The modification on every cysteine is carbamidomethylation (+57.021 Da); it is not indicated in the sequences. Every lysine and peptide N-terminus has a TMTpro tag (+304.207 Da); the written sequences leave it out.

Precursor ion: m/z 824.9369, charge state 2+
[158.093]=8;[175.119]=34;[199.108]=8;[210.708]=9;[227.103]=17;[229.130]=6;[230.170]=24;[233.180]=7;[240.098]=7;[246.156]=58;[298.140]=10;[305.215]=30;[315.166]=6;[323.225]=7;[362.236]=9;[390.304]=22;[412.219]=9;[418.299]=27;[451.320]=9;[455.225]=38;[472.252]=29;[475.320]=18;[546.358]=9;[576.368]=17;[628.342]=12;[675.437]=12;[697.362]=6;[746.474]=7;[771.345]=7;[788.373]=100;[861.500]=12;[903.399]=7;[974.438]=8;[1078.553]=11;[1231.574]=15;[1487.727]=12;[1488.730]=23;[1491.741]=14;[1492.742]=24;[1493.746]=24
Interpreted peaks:
788.373 → y7
246.156 → y2
455.225 → y4-NH3
175.119 → y1
305.215 → cleaved tag
472.252 → y4
418.299 → b1
390.304 → a1
475.320 → b2
227.103 → internal PE
576.368 → b3
1231.574 → y12
675.437 → b4
628.342 → y6
861.500 → b6
1078.553 → b8
298.140 → internal PEA
974.438 → y9
158.093 → y1-NH3
199.108 → internal PE-CO
903.399 → y8
771.345 → y7-NH3
746.474 → b5
229.130 → y2-NH3
Possible identities:
1. LGTVADCGVPEAR	confident, 99%
Molecular formula: C63[13C]7H118N18[15N]2O23S
Error: +1.1 ppm
Backbone bonds with an ion: 11 of 12
From protein: Succinate-semialdehyde dehydrogenase, mitochondrial (Aldh5a1, P51650)
Position in protein: 75-87
Neutral mass: 1647.859 Da
Residues the ladder does not order: P10-E11

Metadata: Species: Rattus norvegicus. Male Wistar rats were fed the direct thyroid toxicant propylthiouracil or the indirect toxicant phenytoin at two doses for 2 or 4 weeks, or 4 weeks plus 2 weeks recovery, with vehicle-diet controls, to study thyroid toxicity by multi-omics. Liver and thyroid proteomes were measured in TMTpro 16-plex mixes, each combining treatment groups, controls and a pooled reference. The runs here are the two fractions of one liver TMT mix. Recorded for this sample: strain: Wistar (RjHan:WI), male; material: liver; fraction: 1. Proteolytic enzyme: trypsin. Spectra were recorded on Q Exactive HF using HCD fragmentation.